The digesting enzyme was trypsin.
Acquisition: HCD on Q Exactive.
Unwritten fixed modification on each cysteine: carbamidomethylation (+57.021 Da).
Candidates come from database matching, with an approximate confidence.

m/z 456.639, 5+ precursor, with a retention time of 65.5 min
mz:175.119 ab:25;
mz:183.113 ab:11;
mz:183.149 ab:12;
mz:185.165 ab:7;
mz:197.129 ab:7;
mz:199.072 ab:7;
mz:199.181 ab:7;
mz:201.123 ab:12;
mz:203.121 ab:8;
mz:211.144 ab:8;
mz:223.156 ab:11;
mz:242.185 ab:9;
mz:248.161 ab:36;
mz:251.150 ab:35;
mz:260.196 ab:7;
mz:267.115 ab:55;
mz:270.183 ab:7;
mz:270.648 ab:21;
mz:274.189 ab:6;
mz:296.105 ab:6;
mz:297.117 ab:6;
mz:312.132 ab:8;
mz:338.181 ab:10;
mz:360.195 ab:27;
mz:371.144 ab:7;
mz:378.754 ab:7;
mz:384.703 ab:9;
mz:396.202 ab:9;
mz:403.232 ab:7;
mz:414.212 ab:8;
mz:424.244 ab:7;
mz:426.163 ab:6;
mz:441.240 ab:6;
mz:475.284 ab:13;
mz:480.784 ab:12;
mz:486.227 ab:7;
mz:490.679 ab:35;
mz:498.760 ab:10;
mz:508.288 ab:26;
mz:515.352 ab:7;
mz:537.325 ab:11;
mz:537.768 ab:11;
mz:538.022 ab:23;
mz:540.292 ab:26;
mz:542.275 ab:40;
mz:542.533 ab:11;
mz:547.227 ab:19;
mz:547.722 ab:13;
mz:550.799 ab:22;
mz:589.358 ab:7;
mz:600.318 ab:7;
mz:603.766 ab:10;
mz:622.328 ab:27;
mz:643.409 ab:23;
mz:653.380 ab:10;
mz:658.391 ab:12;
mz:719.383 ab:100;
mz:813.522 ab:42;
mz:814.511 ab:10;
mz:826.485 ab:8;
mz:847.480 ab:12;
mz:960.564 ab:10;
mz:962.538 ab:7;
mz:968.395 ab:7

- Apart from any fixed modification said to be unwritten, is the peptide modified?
  No, nothing to report.

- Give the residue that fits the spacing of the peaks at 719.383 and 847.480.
  A difference of 128.097 is observed; it matches lysine (K), residue mass 128.095.

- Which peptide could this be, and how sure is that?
  ICEHGTHEELLLKPNGLYR - 99%

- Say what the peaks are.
  175.119 (y(1)), 338.181 (y(2)), 508.288 (y(4)), 622.328 (y(5)), 719.383 (y(6)), 360.195 (y(6) 2+), 847.480 (y(7)), 424.244 (y(7) 2+), 960.564 (y(8)), 480.784 (y(8) 2+), 537.325 (y(9) 2+), 658.391 (y(11) 2+), 547.227 (b(9) 2+), 603.766 (b(10) 2+)
Probable co-eluting peptide: VGLQVVAVK/2 at m/z 456.80, with 270.183 (b(3)), 515.352 (y(5)), 643.409 (y(6)), 813.522 (y(8))